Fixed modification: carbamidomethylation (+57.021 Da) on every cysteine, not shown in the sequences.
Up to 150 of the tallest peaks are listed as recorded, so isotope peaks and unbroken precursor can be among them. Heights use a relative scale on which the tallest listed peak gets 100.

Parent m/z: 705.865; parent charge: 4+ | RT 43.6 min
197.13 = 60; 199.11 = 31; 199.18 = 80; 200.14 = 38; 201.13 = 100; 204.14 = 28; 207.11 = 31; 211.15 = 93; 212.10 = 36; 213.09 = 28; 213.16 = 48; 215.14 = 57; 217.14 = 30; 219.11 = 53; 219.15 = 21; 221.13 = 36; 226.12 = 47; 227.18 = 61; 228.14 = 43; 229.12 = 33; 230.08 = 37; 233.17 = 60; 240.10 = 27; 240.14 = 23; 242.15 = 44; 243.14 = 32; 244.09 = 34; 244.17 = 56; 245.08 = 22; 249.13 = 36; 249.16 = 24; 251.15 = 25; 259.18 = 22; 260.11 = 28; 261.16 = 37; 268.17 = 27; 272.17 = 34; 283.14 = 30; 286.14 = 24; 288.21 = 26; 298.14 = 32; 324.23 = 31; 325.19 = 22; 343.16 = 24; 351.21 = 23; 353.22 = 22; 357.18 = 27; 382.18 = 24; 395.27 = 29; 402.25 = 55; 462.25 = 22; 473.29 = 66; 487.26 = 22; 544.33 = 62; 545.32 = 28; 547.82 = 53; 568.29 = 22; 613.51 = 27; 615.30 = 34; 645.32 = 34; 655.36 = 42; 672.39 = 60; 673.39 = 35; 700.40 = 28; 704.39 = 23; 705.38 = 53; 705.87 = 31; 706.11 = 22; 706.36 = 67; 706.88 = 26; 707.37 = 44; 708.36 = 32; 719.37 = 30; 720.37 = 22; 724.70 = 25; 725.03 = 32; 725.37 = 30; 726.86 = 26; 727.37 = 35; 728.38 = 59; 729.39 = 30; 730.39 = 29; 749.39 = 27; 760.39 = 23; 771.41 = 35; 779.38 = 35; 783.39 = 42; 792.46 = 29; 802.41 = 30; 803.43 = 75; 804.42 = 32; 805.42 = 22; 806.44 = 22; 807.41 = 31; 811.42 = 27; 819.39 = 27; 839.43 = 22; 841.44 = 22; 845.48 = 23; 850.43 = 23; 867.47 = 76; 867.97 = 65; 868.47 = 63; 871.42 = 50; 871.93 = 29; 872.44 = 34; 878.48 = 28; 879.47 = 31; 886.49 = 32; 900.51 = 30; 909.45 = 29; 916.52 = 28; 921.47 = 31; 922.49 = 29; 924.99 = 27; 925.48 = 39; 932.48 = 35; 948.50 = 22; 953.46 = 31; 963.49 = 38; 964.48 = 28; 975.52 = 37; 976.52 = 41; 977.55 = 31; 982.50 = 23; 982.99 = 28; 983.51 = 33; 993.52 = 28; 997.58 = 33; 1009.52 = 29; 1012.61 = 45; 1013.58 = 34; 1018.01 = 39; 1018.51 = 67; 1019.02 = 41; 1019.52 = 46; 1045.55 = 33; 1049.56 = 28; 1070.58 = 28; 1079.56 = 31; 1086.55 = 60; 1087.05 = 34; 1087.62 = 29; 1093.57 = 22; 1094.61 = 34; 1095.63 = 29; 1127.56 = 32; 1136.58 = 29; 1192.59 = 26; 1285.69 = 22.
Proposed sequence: AFYAPVHADDLREGAQYLMQAAGLGR, 90%
Matched intensity: 29%
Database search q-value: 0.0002
Order not shown by the fragments: A1-F2, A4-V6, L11-A15, G23-R26
Assignments: 219.11 = b2 | 228.14 = internal GLG | 242.15 = internal AGL | 268.17 = internal APV | 382.18 = b3 | 402.25 = y4 | 473.29 = y5 | 544.33 = y6 | 655.36 = y7-NH3 | 672.39 = y7 | 724.70 = y20^3+ | 725.03 = y20^3+ isotope | 725.37 = y20^3+ 2nd isotope | 783.39 = b21^3+ | 802.41 = y15-NH3^2+ | 803.43 = y8 | 807.41 = b15^2+ | 839.43 = b8-H2O | 867.47 = y16^2+ | 867.97 = y16^2+ isotope | 868.47 = y16^2+ 2nd isotope | 871.42 = b16^2+ | 871.93 = b16^2+ isotope | 916.52 = y9 | 924.99 = y17^2+ | 925.48 = y17^2+ isotope | 982.50 = y18^2+ | 1009.52 = b18^2+ | 1018.01 = y19^2+ | 1018.51 = y19^2+ isotope | 1019.02 = y19^2+ 2nd isotope | 1019.52 = y19^2+ 3rd isotope | 1079.56 = y10 | 1086.55 = y20^2+ | 1087.05 = y20^2+ isotope | 1127.56 = y21-NH3^2+

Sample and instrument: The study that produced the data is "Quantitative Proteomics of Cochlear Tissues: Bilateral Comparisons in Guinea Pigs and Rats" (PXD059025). Species in the dataset: Rattus norvegicus and Cavia porcellus. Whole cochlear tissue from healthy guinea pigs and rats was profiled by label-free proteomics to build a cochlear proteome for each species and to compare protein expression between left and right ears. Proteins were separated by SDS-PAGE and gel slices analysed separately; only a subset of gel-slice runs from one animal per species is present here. Sample conditions: run type: fraction series; material: cochlea (whole tissue); health: healthy; extract: SDS-PAGE in-gel trypsin digest; fraction: gel slice 2. Cleavage enzyme: trypsin. Acquisition details: instrument Q Exactive, fragmentation HCD.